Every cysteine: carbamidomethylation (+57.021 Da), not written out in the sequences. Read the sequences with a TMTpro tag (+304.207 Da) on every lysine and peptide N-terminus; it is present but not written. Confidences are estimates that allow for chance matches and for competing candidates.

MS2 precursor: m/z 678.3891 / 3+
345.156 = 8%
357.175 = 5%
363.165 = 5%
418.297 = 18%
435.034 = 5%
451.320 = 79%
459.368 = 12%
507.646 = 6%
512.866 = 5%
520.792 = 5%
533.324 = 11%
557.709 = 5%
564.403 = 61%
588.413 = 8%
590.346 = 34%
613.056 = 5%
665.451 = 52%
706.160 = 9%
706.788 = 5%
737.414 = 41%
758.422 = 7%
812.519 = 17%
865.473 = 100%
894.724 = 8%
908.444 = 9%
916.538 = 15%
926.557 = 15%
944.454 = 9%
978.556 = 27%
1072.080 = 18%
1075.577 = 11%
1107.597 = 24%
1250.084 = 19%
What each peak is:
345.156,NFT-H2O internal
357.175,LEN internal
363.165,NFT internal
418.297,b1
451.320,y1
533.324,b2
564.403,y2
590.346,b3
665.451,y3
737.414,b4
812.519,y4
865.473,b5
926.557,y5
978.556,b6
1107.597,b7
Rank 1: LN[Deamidated]GFQLENFTLK 0.99
Elemental formula: C82[13C]14H151N17[15N]4O26; Theoretical neutral mass: 2032.1490 Da; Explained intensity: 75%; Stretches of unproven order: none

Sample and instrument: organism=Homo sapiens. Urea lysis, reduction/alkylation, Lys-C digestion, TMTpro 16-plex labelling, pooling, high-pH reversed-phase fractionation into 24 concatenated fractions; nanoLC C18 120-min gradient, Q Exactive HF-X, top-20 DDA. Conditions of this sample: run type: fraction series; extract: whole proteome (no phospho-enrichment); tmt channels: vehicle (DMSO) or ALK inhibitor (AL1), monoculture or coculture with fibroblasts, 4 replicates each; fraction: 21.